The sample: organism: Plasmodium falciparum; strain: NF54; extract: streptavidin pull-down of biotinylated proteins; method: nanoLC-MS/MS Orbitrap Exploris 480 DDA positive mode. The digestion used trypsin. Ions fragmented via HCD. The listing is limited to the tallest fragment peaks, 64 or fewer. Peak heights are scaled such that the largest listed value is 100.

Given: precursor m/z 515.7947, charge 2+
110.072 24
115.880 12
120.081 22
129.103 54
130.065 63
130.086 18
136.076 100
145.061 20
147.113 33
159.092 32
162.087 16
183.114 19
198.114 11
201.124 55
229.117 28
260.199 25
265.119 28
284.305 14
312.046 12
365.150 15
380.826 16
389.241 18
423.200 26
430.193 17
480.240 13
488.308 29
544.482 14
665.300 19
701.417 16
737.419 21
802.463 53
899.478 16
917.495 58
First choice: IDTNVVELK (confidence 99%)
PTMs: none
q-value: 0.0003
Neutral mass: 1029.575 Da
Ions assigned:
110.072 24 unknown
115.880 12 unknown
120.081 22 unknown
129.103 54 y1-H2O
130.065 63 unknown
130.086 18 y1-NH3
136.076 100 unknown
145.061 20 unknown
147.113 33 y1
159.092 32 unknown
162.087 16 unknown
183.114 19 unknown
198.114 11 unknown
201.124 55 a2
229.117 28 b2
260.199 25 y2
265.119 28 unknown
284.305 14 unknown
312.046 12 unknown
365.150 15 unknown
380.826 16 unknown
389.241 18 y3
423.200 26 unknown
430.193 17 internal-DTNV
480.240 13 unknown
488.308 29 y4
544.482 14 unknown
665.300 19 unknown
701.417 16 y6
737.419 21 unknown
802.463 53 y7
899.478 16 y8-H2O
917.495 58 y8